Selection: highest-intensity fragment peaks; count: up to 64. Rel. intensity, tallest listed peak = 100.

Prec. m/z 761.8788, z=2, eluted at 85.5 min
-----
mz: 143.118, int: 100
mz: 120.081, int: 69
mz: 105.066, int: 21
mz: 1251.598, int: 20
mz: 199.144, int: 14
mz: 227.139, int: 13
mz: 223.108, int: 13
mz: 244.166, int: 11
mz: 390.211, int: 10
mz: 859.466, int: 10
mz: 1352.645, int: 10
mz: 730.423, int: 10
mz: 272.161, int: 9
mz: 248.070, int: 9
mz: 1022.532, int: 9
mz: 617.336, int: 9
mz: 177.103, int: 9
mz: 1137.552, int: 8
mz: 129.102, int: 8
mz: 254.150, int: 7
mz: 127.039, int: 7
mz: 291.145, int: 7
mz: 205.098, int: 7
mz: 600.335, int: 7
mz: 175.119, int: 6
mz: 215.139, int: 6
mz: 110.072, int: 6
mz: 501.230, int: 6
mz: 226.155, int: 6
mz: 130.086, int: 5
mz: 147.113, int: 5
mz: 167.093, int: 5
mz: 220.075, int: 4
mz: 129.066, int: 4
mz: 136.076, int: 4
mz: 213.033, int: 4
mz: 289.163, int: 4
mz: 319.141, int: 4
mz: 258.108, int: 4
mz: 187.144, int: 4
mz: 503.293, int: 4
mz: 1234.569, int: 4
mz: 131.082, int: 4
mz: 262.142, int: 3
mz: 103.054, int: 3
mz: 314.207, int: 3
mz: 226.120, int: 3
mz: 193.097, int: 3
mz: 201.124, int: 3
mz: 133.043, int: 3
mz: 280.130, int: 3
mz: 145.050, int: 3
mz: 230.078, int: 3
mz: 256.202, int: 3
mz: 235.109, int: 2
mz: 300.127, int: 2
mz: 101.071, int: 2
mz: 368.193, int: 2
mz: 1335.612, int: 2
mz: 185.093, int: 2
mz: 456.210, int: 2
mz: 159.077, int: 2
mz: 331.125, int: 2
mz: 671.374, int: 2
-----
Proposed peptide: [+57.0215]-LTNDYELNITNR (confidence 85%)
Error: +0.5 ppm; Intensity explained: 48%; Bonds covered: 11 of 11; From protein: Serpin B13 (SERPINB13, Q9UIV8); Residues whose order the peaks leave open: none
Marked peaks:
- 143.118: a1
- 1251.598: y10
- 244.166: a2
- 390.211: y3
- 859.466: y7
- 1352.645: y11
- 730.423: y6
- 272.161: b2
- 1022.532: y8
- 617.336: y5
- 1137.552: y9
- 254.150: b2-H2O
- 175.119: y1
- 215.139: int. IT
- 501.230: b4
- 136.076: Y immonium
- 289.163: y2
- 187.144: int. IT-CO
- 503.293: y4
- 1234.569: y10-NH3
- 230.078: int. ND
- 368.193: b3-H2O
- 1335.612: y11-NH3
- 331.125: int. TND

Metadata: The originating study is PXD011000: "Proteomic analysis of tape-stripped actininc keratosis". The sample under study is from Homo sapiens. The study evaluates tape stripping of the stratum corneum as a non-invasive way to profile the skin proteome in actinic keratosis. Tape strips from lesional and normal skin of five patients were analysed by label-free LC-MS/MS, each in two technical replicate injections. Sample details: material: skin stratum corneum (tape strip); clinical group: actinic keratosis lesion. Digestion of the proteins employed trypsin. Peptides were fragmented with HCD and the spectra were recorded on Q Exactive.